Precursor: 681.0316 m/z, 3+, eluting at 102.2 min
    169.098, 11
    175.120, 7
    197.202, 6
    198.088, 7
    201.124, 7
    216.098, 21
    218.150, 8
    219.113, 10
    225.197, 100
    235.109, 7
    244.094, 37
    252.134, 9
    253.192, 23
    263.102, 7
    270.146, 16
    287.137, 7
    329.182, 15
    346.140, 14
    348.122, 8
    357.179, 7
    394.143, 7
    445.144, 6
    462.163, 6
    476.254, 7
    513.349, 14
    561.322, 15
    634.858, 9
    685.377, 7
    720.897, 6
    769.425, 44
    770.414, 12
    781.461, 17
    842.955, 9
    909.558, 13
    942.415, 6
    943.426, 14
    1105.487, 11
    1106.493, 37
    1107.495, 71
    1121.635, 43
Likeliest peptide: AGDLFPATFPDKGPELPLR
Chance of being right: 0.99
Mods: none | Monoisotopic mass: 2040.0680 Da | Precursor error: +2.4 ppm | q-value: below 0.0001 | Protein: Protein N-terminal asparagine amidohydrolase (A0A8R2GD00) | Observed mass: 2040.073 Da
Annotation: 175.120 (y1), 781.461 (y7), 909.558 (y8), 1121.635 (y10), 561.322 (y10 2+), 634.858 (y11 2+), 685.377 (y12 2+), 720.897 (y13 2+), 769.425 (y14 2+), 842.955 (y15 2+), 244.094 (b3), 357.179 (b4), 216.098 (a3), 329.182 (a4), 252.134 (internal PAT-H2O), 270.146 (internal PAT)

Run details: The sample was sourced from Bombyx mori. Recorded for this sample: material: whole animal; time: pupa, day 3 post-pupation; stage: pupa. The digest was prepared with trypsin. The instrument in this experiment was Orbitrap Exploris 480; ions were fragmented by HCD.